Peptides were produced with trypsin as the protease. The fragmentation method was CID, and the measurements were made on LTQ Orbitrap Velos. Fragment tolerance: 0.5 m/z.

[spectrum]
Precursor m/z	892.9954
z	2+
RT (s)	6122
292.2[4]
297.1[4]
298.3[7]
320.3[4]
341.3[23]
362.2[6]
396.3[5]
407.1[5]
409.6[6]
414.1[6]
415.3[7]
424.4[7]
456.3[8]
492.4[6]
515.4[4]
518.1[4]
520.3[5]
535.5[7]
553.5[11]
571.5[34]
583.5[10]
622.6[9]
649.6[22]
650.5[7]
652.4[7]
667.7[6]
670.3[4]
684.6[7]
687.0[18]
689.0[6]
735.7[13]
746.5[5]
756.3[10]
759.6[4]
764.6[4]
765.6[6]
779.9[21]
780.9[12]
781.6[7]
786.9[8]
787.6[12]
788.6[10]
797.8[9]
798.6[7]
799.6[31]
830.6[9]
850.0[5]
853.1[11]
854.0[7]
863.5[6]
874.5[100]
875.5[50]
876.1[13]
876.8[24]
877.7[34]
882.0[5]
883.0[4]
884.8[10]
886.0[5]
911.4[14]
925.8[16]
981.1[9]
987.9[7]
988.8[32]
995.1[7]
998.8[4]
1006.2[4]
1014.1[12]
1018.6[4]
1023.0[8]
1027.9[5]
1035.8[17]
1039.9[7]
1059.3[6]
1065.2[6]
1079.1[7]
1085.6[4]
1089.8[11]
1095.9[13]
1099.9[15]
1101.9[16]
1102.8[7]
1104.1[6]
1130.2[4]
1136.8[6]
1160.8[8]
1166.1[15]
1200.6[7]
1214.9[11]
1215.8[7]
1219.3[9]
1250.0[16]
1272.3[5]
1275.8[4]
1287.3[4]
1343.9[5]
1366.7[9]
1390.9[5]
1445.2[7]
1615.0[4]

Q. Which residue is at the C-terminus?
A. Lysine, symbol K.

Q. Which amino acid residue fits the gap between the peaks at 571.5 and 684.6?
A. Spacing 113.1 -> leucine or isoleucine (L/I), residue mass 113.1.

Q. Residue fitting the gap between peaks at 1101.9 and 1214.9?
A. The observed gap, 113.0, agrees with the residue mass of leucine or isoleucine (L/I), 113.1.

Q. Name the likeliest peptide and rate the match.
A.
1. INITELNLPQLEM(ox)LK (confident)

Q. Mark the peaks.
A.
mz,ion
341.3,b(3)
424.4,b(4)-18
553.5,b(5)-18
571.5,b(5)
649.6,y(5)
650.5,y(5)+i
667.7,b(6)-17
684.6,b(6)
759.6,y(6)-18
779.9,y(13)^2
781.6,b(7)-17
874.5,y(7)
875.5,y(7)+i
987.9,y(8)
1101.9,y(9)
1102.8,y(9)+i
1136.8,b(10)
1214.9,y(10)
1215.8,y(10)+i
1250.0,b(11)
1343.9,y(11)

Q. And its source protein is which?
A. Prefoldin subunit 5 (PFDN5, Q99471), residues 5 to 19.

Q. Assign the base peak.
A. m/z 874.5 is labelled y(7), which refers to the last 7 residues (PQLEMLK), charge 1+.

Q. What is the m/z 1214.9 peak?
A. What appears at m/z 1214.9 is y(10), namely the last 10 residues (LNLPQLEMLK), charge 1+.

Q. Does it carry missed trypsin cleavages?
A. None present.